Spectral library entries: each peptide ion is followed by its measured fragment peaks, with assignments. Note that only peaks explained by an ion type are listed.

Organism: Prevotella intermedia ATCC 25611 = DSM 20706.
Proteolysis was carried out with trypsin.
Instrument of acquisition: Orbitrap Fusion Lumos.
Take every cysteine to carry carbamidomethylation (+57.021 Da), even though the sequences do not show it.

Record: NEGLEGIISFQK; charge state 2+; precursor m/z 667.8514
101.0708  44 imm(Q)
102.0548  133 imm(E)
120.0807  147 imm(F)
129.1022  120 y1-18
130.0862  53 y1-17
143.1178  80 internal GL-28
147.1128  132 y1
171.1128  88 internal GL
187.0716  47 internal EG
201.1235  47 internal IS
216.0980  548 a2
226.0825  282 b2-18
227.0664  79 b2-17
243.1343  41 internal LE
244.0930  999 b2
257.1612  102 y2-18
258.1452  182 y2-17
275.1718  173 y2
276.1346  81 internal FQ
282.1451  79 internal EGL-18
283.1037  45 b3-18
284.0880  116 b3-17
300.1558  100 internal EGL
301.1147  689 b3
363.1667  43 internal SFQ
386.2037  90 a4
414.1990  86 b4
422.2406  251 y3
476.2514  46 internal ISFQ
509.2728  654 y4
622.3570  376 y5
735.4407  95 y6
792.4626  589 y7
903.4949  134 y8-18
921.5051  512 y8
1034.5895  94 y9
1035.5927  105 y9+i
1091.6107  454 y10
1092.6135  506 y10+i
Conf.: near certain

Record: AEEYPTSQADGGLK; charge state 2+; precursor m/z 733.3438
102.0548  28 imm(E)
129.1021  31 y1-18
136.0756  53 imm(Y)
147.1126  30 y1
171.1128  26 internal GL
173.0920  178 a2
199.1077  20 internal PT
201.0870  481 b2
241.0820  10 internal EE-18
259.0925  31 internal EE
260.1963  12 y2
265.1183  68 internal EY-28
275.1026  11 internal EY-18
293.1133  40 internal EY
302.1356  14 a3
312.1192  18 b3-18
330.1298  405 b3
374.2399  93 y4
404.1450  20 internal EEY-18
414.1983  26 internal PTSQ
422.1570  14 internal EEY
465.1985  42 a4
485.2356  13 internal PTSQA
487.2512  225 y10(2+)
489.2669  43 y5
493.1931  27 b4
560.3041  67 y6
568.7825  31 y11(2+)
600.2623  55 internal PTSQAD
671.3362  15 y7-17
688.3627  25 y7
775.3943  140 y8
858.4315  15 y9-18
876.4411  119 y9
955.4840  66 y10-18
973.4941  999 y10
1136.5569  112 y11
1247.5935  16 y12-18
1265.5995  55 y12
Conf.: near certain

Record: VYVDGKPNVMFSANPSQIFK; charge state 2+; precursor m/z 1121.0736
129.1022  442 y1-18
136.0757  162 imm(Y)
147.1127  122 y1
186.1237  236 internal GK
212.1031  90 internal PN
235.1443  484 a2
263.1394  721 b2
272.1247  116 internal VDG
283.1406  278 internal ANP
294.1816  186 y2
295.1404  56 internal PSQ-18
301.1509  209 internal DGK
311.1721  128 internal PNV
313.1513  203 internal PSQ
378.1667  147 internal YVD
400.2198  120 internal VDGK
407.2658  127 y3
426.2352  105 internal PSQI
435.1891  87 internal YVDG
477.2359  130 b4
534.2571  62 b5
535.3251  62 y4
589.2825  81 internal PNVMF
662.3519  99 b6
719.4095  652 y6
833.4520  151 y7
882.9617  75 y16(2+)
883.4611  93 y16(2+)+i
904.4890  80 y8
972.5170  90 b9
991.5221  233 y9
1103.5522  91 b10
1112.5513  58 precursor-17(2+)
1138.5898  187 y10
1269.6268  213 y11
1368.6946  78 y12
1522.7355  199 b14
1562.7739  99 y14-17
1579.7938  999 y14
Conf.: near certain

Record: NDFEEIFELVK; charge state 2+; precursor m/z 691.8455
120.0806  778 imm(F)
129.1021  226 y1-18
130.0862  89 y1-17
147.1127  305 y1
212.0666  153 b2-18
213.0510  217 b2-17
230.0771  535 b2
246.1817  224 y2
259.0930  213 internal EE
277.1183  225 internal FE
349.1514  579 a3
359.2658  371 y3
377.1462  195 b3
390.2035  373 internal EIF
488.3089  290 y4
519.2478  153 internal FEEI
635.3773  669 y5
748.4610  610 y6
877.5035  907 y7
988.5323  280 y8-18
1006.5457  999 y8
1153.6138  387 y9
Conf.: near certain